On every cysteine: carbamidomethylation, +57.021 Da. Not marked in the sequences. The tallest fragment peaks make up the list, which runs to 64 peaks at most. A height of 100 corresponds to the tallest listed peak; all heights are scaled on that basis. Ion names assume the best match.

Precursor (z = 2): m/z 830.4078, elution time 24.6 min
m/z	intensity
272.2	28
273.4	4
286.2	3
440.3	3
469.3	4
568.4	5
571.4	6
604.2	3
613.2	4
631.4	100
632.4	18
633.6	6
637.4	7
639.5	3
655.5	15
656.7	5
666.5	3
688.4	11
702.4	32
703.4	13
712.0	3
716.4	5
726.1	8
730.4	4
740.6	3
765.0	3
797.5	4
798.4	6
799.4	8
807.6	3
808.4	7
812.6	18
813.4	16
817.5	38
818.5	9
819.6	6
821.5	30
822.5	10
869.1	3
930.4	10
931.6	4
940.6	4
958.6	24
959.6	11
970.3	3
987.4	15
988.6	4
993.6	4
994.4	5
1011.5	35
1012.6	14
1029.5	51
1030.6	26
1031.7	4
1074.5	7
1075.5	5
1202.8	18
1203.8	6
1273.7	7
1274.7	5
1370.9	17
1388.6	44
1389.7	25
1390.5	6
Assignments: y2 +PR 272.2, y5 +PM(+15.99)D 631.4, y6 +A 702.4, y7 +D 817.5, y8 +L 930.4, y9 +G 987.4, y10 +S 1074.5, y12 +GA 1202.8, b3 +VSV 286.2, b9 730.4, b11 +LD 958.6, b12 +A 1029.5, b15 +PM(+15.99)D 1388.6, y5-H2O 613.2, y7-H2O 799.4, b5-H2O 440.3, b7-H2O 568.4, b8-H2O 655.5, b11-H2O 940.6, b12-H2O 1011.5, precursor-H2O++ 821.5, y5 iso1 632.4, y6 iso1 703.4, y7 iso1 818.5, y8 iso1 931.6, b11 iso1 959.6, b12-H2O iso1 1012.6, b12 iso1 1030.6, y10 iso1 1075.5, y12 iso1 1203.8, b15 iso1 1389.7
Candidate: VSVTAGASGLDAPM(+15.99)DPR
Conf.: 98%
Close rivals: none found
Mods: oxidation on M14
Formula: C68H114N20O26S
Calculated mass: 1658.7934 Da
Cleavages seen: 9 of 16
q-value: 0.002
Neutral mass: 1658.801 Da

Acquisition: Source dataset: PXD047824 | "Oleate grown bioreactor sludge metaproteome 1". Proteins separated by SDS-PAGE (NuPAGE Bis-Tris), 12 gel fractions per sample, in-gel trypsin digestion; nanoLC (Ultimate 3000) coupled to LTQ-Orbitrap MS/MS. The sample: organism: bioreactor sludge microbial community; material: anaerobic bioreactor sludge; treatment: oleate (C18:1); medium: oleate; extract: SDS-PAGE gel fraction, trypsin digest; method: nanoLC-MS/MS, LTQ-Orbitrap. Digest: trypsin. Fragmentation = CID. Fragment masses are of low resolution, good to about 0.5 m/z.